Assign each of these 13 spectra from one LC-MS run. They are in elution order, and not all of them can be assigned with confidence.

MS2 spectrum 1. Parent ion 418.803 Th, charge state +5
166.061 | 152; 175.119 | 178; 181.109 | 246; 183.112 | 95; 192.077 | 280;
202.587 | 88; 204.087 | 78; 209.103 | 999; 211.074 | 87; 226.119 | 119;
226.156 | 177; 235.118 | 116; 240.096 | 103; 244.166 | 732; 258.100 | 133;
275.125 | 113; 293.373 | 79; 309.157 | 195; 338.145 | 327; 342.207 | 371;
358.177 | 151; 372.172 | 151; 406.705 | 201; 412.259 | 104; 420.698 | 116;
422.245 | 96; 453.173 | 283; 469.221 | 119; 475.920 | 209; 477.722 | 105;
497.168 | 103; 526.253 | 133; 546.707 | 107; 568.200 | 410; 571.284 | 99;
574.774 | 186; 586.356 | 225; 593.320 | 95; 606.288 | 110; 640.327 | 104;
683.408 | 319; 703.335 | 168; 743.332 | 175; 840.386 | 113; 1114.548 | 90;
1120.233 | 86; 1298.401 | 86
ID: AHEN[+0.9840]DPPSFHHHPGATLPK, 85%; something else, 15%
Peak labels:
181.109  a2+
209.103  b2+
226.119  PGA internal
226.156  y2-H2O+
235.118  HP internal
244.166  y2+
275.125  HH internal
338.145  b3+
342.207  y7++
453.173  b4+
469.221  PSFH internal
475.920  y13+++
568.200  b5+
586.356  y6+
683.408  y7+
703.335  PPSFHH internal
743.332  PSFHHH internal

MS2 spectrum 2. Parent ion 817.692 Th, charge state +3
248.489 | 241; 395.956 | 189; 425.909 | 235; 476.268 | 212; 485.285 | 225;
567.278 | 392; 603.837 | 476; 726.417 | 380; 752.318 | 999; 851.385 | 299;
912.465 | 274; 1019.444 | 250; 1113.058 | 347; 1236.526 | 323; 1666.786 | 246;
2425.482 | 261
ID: RTSYEDVTTYNN[+0.9840]FYEFGTDK, 30%; RTSYEDVTTYN[+0.9840]NFYEFGTDK, 30%; something else, 40%
Peak labels, taking the likeliest candidate:
567.278  y5+
752.318  b6+
851.385  b7+

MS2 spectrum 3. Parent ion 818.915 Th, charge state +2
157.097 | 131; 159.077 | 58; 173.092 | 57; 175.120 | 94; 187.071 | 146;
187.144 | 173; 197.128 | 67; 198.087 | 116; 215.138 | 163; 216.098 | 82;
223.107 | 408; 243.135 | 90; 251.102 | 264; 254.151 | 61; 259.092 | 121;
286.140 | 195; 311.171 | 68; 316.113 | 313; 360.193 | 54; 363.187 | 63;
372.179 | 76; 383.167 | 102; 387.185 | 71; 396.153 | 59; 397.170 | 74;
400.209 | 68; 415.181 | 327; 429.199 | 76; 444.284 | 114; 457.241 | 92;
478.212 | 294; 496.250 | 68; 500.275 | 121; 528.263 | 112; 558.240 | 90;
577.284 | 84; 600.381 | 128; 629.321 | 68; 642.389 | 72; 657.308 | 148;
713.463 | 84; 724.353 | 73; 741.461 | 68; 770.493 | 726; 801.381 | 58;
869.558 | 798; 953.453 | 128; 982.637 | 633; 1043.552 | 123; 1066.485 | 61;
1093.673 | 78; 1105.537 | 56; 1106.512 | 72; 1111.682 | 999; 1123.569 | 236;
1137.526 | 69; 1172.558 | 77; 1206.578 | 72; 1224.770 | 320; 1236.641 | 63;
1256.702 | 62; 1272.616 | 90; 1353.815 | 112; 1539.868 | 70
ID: GGAGGTIGLTQFVN[+0.9840]TDK, 90%
Peak labels:
363.187  y3+
383.167  b6-H2O+
478.212  y4+
496.250  b7-H2O+
577.284  y5+
724.353  y6+
953.453  y8+
1105.537  y10-H2O+
1123.569  y10+
1236.641  y11+

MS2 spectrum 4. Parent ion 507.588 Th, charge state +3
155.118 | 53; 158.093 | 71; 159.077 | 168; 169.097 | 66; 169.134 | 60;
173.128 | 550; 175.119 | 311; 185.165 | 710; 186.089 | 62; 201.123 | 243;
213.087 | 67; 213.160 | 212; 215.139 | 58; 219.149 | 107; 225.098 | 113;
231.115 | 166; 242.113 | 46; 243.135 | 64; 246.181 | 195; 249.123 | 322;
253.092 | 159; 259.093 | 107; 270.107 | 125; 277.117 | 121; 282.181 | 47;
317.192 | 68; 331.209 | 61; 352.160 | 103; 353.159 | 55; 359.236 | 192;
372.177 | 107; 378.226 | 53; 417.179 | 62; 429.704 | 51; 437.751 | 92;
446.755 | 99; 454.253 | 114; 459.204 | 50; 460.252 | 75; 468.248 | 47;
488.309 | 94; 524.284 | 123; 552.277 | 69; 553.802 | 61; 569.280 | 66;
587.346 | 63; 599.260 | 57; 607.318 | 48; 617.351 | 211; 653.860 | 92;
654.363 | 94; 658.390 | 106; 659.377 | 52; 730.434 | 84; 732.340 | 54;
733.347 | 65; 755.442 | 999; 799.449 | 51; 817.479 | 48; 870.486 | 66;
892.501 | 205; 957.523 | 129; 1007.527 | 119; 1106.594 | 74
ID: GTEFESAS[-18.0106]LEEIVK, 25%; GTEFES[-18.0106]ASLEEIVK, 10%; something else, 65%
Same sequence; the site is what is uncertain.
Peak labels, taking the likeliest candidate:
159.077  b2+
246.181  y2+
270.107  b3-H2O+
417.179  b4-H2O+
488.309  y4+
617.351  y5+
730.434  y6+
799.449  y7+
870.486  y8+
957.523  y9+

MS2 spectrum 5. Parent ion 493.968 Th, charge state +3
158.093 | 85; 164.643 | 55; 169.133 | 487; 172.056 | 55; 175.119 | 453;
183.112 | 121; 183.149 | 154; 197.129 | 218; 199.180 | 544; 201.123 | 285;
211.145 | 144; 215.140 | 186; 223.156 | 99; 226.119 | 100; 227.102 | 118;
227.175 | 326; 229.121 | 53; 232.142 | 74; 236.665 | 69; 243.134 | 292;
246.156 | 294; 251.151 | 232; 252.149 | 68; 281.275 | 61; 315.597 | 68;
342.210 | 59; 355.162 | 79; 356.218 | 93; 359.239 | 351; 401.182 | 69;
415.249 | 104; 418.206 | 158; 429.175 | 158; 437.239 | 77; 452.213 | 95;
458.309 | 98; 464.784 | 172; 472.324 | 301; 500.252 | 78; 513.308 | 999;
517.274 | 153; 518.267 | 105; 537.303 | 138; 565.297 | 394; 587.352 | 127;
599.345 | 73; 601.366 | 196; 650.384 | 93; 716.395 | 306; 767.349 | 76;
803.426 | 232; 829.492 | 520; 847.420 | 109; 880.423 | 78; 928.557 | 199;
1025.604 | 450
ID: ILEVPVGK[+57.0215]ELLGR, 75%; something else, 25%
Peak labels:
158.093  y1-NH3+
175.119  y1+
199.180  a2+
227.175  b2+
232.142  y2+
356.218  b3+
415.249  y7++
458.309  y4+
464.784  y8++
513.308  y9++
587.352  y5+
829.492  y7+
928.557  y8+
1025.604  y9+

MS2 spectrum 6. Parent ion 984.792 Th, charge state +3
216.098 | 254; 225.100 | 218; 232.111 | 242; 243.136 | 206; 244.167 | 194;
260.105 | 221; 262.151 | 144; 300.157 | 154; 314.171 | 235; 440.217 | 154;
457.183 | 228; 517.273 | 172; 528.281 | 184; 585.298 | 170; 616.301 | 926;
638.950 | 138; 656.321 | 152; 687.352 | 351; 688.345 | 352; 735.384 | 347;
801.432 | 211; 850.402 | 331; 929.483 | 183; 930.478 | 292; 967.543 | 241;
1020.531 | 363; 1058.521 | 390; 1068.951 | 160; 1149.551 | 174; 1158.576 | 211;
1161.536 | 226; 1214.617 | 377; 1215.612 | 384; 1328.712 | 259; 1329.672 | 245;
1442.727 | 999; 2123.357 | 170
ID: QMVDIYNHYNC[+57.0215]SVLGVEEIAPEQSR via the M+1 peak, 70%; QMVDIYN[+0.9840]HYNC[+57.0215]SVLGVEEIAPEQSR, 10%; QMVDIYNHYN[+0.9840]C[+57.0215]SVLGVEEIAPEQSR, 10%
A deamidated peptide is hard to tell from a heavier isotope of the unmodified one.
Peak labels, taking the likeliest candidate:
232.111  a2+
260.105  b2+
262.151  y2+
314.171  EIA internal
457.183  b4-NH3+
616.301  y5+
687.352  y6+
929.483  y8+
930.478  y8+ isotope
1058.521  y9+
1214.617  y11+
1215.612  y11+ isotope

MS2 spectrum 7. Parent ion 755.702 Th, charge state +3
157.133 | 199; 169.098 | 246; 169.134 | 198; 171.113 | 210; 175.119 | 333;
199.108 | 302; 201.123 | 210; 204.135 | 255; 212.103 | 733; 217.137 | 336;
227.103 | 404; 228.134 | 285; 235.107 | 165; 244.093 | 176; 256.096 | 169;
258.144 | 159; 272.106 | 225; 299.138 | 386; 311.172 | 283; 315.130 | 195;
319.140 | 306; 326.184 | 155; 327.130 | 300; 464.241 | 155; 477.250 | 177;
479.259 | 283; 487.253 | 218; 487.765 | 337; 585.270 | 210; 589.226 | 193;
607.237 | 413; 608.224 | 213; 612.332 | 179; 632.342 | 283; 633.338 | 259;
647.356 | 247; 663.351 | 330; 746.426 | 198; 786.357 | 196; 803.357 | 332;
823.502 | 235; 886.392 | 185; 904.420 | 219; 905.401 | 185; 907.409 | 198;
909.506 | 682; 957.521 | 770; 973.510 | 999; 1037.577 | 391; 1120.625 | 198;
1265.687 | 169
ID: TN[+0.9840]GAFDPVTM[+15.9949]GTVPNVGLMAQK, 85%; something else, 15%
Peak labels:
244.093  N[+0.9840]GA internal
256.096  b3-H2O+
258.144  y2-NH3+
311.172  VPN internal
327.130  b4-H2O+
477.250  y4+
479.259  y9++
589.226  b6-H2O+
607.237  b6+
647.356  y6+
746.426  y7+
803.357  b8+
886.392  b9-H2O+
957.521  y9+

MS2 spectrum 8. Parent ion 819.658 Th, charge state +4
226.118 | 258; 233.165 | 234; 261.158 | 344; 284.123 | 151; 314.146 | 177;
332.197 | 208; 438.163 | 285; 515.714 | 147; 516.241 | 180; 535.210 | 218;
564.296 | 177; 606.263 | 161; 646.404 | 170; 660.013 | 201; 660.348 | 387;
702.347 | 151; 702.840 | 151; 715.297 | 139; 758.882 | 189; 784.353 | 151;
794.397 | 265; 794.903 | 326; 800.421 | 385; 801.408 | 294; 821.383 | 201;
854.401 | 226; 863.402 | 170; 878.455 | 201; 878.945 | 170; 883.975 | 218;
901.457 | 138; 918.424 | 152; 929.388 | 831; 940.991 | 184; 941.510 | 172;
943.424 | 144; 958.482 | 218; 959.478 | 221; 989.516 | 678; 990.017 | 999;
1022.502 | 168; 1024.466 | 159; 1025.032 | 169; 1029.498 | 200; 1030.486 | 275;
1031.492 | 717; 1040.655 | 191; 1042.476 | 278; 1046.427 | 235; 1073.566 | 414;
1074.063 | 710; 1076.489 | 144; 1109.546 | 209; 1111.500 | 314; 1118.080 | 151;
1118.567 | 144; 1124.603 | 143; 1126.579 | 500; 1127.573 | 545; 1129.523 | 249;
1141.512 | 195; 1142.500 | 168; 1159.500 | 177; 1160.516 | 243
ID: VPGETNTDDLSPAPDATTRPDIPMHALAMLK via the M+1 peak, 60%; something else, 40%
Peak labels:
284.123  PGE internal
646.404  y6+
660.013  y18+++
660.348  y12-NH3++
929.388  b9+
940.991  y17++
989.516  y18++
990.017  y18++ isotope
1024.466  b10-H2O+
1025.032  y19++
1042.476  b10+
1073.566  y20++
1074.063  y20++ isotope
1111.500  b11-H2O+
1129.523  b11+

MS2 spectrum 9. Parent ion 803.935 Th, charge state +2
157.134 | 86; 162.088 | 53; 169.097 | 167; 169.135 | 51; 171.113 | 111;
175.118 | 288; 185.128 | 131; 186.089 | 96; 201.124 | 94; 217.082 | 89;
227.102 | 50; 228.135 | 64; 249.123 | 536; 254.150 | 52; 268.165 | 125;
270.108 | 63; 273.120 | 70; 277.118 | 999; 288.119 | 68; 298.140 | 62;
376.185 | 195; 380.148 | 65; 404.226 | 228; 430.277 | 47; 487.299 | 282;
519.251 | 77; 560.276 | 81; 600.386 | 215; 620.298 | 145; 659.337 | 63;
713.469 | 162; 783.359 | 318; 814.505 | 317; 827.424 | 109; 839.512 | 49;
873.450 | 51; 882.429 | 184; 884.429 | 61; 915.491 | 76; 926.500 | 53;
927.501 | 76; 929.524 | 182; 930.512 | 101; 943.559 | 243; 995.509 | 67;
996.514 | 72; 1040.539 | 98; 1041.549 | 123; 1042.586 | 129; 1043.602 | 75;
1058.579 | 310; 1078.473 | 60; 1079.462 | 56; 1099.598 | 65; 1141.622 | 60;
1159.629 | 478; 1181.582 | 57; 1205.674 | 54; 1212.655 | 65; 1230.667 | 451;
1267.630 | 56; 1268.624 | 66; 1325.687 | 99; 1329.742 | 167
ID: FEVATDETILGAALR via the M+1 peak, 90%
Peak labels:
157.134  AL-CO internal
171.113  VA internal
175.118  y1+
185.128  AL internal
217.082  TD internal
249.123  a2+
270.108  ATD-H2O internal
277.118  b2+
288.119  ATD internal
376.185  b3+
430.277  y4+
487.299  y5+
600.386  y6+
713.469  y7+
814.505  y8+
943.559  y9+
1041.549  y10-NH3+
1058.579  y10+
1141.622  y11-H2O+
1159.629  y11+
1212.655  y12-H2O+
1230.667  y12+
1329.742  y13+

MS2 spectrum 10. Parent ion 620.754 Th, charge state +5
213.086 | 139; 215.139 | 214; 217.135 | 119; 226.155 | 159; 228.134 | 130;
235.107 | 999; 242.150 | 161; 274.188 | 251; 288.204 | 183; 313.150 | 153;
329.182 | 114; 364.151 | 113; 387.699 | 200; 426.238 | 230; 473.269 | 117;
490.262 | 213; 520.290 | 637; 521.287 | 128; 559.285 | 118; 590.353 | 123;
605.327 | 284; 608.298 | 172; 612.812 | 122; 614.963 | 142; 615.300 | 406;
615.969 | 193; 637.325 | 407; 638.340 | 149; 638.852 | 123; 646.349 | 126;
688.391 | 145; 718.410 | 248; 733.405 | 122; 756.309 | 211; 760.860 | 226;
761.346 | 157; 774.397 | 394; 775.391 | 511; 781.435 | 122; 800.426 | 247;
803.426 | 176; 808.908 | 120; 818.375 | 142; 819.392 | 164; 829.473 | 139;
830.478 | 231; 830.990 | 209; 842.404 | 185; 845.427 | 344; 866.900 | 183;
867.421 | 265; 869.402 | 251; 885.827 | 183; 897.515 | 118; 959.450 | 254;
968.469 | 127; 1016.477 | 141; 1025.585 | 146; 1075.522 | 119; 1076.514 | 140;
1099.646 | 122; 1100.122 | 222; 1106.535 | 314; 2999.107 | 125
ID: YAIPSGALKPELAQTLAVHLQAHVLATGTK via the M+1 peak, 60%; something else, 40%
Peak labels:
235.107  b2+
590.353  y6+
733.405  y21+++
830.478  y16++
897.515  y9+
1025.585  y10+

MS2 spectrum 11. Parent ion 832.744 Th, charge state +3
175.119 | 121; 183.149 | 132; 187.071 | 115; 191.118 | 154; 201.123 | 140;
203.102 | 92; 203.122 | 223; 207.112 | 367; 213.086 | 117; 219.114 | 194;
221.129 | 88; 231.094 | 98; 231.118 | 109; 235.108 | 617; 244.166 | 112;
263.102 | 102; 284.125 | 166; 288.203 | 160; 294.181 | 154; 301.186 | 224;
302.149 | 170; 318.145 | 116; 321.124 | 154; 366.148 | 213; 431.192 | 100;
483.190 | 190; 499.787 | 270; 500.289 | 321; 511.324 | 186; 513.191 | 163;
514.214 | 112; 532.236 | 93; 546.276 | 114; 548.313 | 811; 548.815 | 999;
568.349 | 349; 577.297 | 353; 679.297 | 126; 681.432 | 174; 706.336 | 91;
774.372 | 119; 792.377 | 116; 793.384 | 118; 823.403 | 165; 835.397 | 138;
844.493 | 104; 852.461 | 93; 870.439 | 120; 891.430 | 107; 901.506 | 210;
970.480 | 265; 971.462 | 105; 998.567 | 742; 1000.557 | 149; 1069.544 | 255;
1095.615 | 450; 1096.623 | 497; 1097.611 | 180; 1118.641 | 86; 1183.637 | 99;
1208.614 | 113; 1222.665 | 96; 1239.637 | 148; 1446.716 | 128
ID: YAMVVDDGVVTHLFIEEPGEFK via the M+1 peak, 90%
Peak labels:
207.112  a2+
235.108  b2+
294.181  y2+
366.148  b3+
546.276  b5-H2O+
577.297  y5+
706.336  y6+
774.372  b14++
1208.614  y10+
1446.716  y12+

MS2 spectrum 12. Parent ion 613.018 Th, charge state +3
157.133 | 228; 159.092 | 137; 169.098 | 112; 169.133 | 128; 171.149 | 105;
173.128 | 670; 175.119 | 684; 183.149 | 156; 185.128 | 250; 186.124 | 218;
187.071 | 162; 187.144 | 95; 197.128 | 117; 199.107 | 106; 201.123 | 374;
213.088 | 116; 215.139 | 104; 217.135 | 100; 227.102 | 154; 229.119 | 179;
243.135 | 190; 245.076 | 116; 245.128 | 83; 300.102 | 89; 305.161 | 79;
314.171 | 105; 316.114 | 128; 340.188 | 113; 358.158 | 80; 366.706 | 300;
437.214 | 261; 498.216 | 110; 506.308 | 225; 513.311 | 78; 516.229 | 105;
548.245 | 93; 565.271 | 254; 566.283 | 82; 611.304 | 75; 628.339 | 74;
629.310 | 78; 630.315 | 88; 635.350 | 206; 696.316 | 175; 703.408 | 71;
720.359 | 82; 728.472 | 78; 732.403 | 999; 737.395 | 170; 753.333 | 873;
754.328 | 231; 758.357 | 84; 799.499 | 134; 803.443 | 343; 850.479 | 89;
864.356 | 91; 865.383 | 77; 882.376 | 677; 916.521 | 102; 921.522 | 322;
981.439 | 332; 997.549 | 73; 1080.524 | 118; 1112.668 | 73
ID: FAK[+57.0215]LGYLAIAPELFAR, 50%; [+57.0215]-FAKLGYLAIAPELFAR, 20%; something else, 30%
Same sequence; the site is what is uncertain.
Peak labels, taking the likeliest candidate:
175.119  y1+
340.188  PEL internal
366.706  y6++
506.308  y4+
635.350  y5+
732.403  y6+
737.395  b6+
803.443  y7+
850.479  b7+
916.521  y8+
921.522  b8+

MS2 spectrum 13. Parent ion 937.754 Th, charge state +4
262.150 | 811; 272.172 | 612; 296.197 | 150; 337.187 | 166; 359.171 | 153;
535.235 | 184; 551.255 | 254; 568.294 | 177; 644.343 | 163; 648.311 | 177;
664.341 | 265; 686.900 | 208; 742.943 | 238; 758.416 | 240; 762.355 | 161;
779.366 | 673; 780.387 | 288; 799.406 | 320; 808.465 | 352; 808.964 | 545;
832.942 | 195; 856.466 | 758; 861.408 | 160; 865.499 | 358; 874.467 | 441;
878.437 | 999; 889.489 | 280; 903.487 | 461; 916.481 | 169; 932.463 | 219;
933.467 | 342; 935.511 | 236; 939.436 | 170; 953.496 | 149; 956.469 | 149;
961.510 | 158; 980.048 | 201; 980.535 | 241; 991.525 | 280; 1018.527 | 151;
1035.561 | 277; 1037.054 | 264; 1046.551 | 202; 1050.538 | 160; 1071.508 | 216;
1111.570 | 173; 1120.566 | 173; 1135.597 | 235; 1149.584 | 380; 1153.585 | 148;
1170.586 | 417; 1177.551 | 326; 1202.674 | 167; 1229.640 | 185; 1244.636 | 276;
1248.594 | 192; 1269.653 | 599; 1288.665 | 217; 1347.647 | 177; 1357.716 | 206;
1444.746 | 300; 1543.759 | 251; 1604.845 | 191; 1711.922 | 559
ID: YISHLNAPGLSVIGAGEPFLPGISIGHN[+0.9840]GTIAFGLTR, 85%; something else, 15%
Peak labels:
568.294  b11-H2O++
799.406  b7+
856.466  y17++
878.437  b8-H2O+
953.496  b9+
1050.538  y10+
1120.566  b34+++
1135.597  b11-H2O+
1153.585  b11+
1170.586  y11-NH3+
1244.636  y12+
1357.716  y13+
1444.746  y14+
1711.922  y17+

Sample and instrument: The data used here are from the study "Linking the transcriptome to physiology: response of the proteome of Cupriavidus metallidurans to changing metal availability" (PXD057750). Sample origin: Cupriavidus metallidurans CH34. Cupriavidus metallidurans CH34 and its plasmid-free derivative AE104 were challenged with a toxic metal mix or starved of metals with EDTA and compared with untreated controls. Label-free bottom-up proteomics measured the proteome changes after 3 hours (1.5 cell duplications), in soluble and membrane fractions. Recorded for this sample: medium: Tris-buffered mineral salt medium with sodium gluconate. Protein digestion was performed with trypsin. Instrument: Orbitrap Exploris 480 (fragmentation by HCD).